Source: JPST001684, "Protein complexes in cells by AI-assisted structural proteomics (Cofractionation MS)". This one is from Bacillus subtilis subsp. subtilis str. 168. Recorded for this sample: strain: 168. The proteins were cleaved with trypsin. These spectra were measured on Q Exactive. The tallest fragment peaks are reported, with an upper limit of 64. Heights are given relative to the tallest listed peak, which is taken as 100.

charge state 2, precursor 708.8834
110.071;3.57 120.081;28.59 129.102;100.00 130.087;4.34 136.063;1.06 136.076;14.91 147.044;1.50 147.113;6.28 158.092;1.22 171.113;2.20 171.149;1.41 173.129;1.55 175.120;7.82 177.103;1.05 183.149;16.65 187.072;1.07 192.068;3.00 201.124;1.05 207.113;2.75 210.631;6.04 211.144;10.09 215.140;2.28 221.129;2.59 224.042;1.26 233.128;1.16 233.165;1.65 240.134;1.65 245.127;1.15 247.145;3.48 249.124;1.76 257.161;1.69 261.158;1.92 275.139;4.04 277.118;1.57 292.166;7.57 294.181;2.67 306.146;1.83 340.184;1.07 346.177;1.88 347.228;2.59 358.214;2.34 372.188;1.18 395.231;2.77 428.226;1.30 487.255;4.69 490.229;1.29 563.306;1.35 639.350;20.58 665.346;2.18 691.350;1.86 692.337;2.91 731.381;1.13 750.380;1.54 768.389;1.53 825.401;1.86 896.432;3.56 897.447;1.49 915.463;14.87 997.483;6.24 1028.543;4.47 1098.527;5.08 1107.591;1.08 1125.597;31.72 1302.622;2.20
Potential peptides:
#1 YKPLFEPFTFK: near certain
Modifications: none
Calculated monoisotopic mass: 1415.7489 Da
Precursor mass error: +2.3 ppm
Intensity explained: 69%
Protein match: Probable NADH-dependent flavin oxidoreductase YqiG (yqiG, P54524)
Marked peaks: y1 +K 147.113, y2 +F 294.181, y3 +T 395.231, y5 +PF 639.350, y6 +E 768.389, y7 +F 915.463, y8 +L 1028.543, y9 +P 1125.597, y9^2 563.306, b2 +YK 292.166, y1-H2O 129.102, y1-NH3 130.087, y6-H2O 750.380, y7-H2O 897.447, y9-H2O 1107.591, b2-NH3 275.139, b3-NH3 372.188, int PFT 346.177, int PLF 358.214, int PLFE 487.255, int PLFEPF 731.381, immonium F 120.081, immonium Y 136.076